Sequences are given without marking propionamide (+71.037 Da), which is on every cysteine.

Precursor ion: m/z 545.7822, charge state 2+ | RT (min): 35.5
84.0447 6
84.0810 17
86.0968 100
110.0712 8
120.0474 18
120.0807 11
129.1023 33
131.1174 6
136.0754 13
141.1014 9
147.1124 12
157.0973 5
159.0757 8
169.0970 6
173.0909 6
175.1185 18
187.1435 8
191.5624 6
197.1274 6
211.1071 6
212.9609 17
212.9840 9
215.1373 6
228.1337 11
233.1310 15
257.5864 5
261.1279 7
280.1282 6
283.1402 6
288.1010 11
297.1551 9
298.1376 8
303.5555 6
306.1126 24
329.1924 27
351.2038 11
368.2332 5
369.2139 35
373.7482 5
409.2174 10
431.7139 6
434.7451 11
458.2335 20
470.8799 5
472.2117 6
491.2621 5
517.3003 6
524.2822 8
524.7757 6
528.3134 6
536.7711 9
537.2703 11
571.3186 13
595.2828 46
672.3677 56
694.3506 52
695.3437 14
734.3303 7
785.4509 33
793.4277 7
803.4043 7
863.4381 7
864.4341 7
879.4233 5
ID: GTM(+15.99)ITIEGPR (confident, 99%)
Mods: oxidation on M3 | Share of listed intensity explained: 38% | Cleavages seen: 7 of 9 | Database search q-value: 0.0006 | Protein: S-methyl-5'-thioadenosine phosphorylase (MTAP, Q3MHF7) | Residues: 167-176 | Protein's organism: Bos taurus | Measured neutral mass: 1089.550 Da
Fragment assignments: 84.0447 [Imm-E-H2O]; 86.0968 [Imm-L/I]; 159.0757 [b(2)]; 175.1185 [y(1)]; 288.1010 [b(3)-H2O]; 306.1126 [b(3)]; 329.1924 [y(3)]; 458.2335 [y(4)]; 536.7711 [parent-H2O++]; 537.2703 [parent-NH3++]; 571.3186 [y(5)]; 672.3677 [y(6)]; 785.4509 [y(7)]

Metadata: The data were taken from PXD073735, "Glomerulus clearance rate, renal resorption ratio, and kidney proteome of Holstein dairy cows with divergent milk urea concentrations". The sample was taken from Bos taurus. Conditions of this sample: strain: German Holstein; material: kidney cortex and medulla; medium: total mixed ration, 15% crude protein. The digesting enzyme was trypsin. The mass spectrometer used for acquisition was Q Exactive HF.